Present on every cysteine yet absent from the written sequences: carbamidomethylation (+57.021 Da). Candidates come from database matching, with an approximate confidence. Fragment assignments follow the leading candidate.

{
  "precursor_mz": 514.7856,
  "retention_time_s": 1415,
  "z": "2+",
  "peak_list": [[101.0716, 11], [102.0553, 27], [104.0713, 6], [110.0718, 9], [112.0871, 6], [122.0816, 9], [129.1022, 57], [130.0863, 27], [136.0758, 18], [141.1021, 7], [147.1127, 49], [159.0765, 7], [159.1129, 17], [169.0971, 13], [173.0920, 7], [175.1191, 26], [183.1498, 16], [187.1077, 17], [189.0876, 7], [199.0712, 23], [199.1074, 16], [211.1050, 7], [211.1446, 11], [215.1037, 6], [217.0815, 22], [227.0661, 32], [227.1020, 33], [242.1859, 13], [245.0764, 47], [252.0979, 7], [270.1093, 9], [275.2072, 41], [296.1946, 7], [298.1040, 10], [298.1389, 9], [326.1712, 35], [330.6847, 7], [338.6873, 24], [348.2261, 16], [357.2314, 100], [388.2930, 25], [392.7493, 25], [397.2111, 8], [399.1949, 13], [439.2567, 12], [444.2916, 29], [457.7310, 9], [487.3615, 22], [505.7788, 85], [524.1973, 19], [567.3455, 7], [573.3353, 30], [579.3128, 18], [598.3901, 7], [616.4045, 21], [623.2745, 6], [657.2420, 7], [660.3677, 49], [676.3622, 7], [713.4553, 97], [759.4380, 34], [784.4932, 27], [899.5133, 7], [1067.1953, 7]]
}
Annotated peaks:
a1 102.0553
y1-H2O 129.1022
y1-NH3 130.0863
int AP-CO 141.1021
y1 147.1127
int AP 169.0971
int PE-CO 199.1074
a2 217.0815
b2-H2O 227.0661
int PE 227.1020
int IK 242.1859
b2 245.0764
y2 275.2072
b3-H2O 298.1040
int APE 298.1389
int PEV 326.1712
y6-H2O²⁺ 348.2261
y6²⁺ 357.2314
y3 388.2930
y7²⁺ 392.7493
int APEV 397.2111
int PEVI 439.2567
y4 487.3615
precursor-H2O²⁺ 505.7788
b5-H2O 524.1973
int PEVIK 567.3455
y5-H2O 598.3901
y5 616.4045
y6 713.4553
y7 784.4932
y8 899.5133
Top hit: EDAPEVIKK
Match confidence: 0.99
Chemical formula: C45H77N11O16; Precursor mass error: +1.6 ppm; Backbone bonds with an ion: 8 of 8; Residues the ladder does not order: none

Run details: Biological source: Marchantia polymorpha. Digest: trypsin. Acquisition details: instrument Q Exactive Plus, fragmentation HCD.